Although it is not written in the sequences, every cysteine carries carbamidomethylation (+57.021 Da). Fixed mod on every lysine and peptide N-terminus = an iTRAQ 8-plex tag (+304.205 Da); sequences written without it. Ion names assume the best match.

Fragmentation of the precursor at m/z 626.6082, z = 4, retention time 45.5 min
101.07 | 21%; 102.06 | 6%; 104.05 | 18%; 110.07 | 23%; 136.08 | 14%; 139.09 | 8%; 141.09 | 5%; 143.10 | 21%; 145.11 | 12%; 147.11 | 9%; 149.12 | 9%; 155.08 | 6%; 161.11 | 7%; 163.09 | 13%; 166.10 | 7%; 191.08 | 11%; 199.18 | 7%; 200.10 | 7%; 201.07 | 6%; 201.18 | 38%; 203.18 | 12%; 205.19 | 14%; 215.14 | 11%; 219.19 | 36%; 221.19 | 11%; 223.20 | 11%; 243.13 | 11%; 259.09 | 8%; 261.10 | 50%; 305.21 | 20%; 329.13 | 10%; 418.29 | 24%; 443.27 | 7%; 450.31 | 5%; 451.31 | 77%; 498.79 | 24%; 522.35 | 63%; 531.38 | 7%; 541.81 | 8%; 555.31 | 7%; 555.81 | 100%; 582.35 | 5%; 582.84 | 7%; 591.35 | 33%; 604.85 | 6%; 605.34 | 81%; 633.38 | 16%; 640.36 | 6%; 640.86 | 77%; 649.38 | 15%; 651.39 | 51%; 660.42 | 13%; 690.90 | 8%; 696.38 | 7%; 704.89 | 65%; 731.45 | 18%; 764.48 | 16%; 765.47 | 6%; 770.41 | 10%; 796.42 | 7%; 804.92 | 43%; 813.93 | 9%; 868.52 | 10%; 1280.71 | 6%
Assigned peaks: b7++ = 555.81, b8++ = 605.34, y1 = 451.31, b9++ = 640.86, b10++ = 704.89, y2 = 522.35, y3 = 651.39, b12-H2O++ = 804.92, b6++ = 498.79, b1 = 418.29, immonium H = 110.07, immonium Q = 101.07, cleaved tag = 305.21, immonium M = 104.05, b4 = 731.45, y4 = 764.48, y3-H2O = 633.38, b3 = 660.42, internal-LE = 243.13, internal-LE-CO = 215.14, b11++ = 770.41, b5 = 868.52, b12++ = 813.93, internal-AQ = 200.10, b10-NH3++ = 696.38, b2 = 531.38, immonium E = 102.06, b9 = 1280.71
First choice: ILEAHQNVAQMSLIEAK
P(correct): 99%
PTMs: only the fixed ones
Elemental formula: C96[13C]14H187N29[15N]2O32S
Matched intensity: 65%
Bonds covered: 16 of 16
Order not shown by the fragments: none

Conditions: The enzyme used for digestion was trypsin. Data were collected on Q Exactive.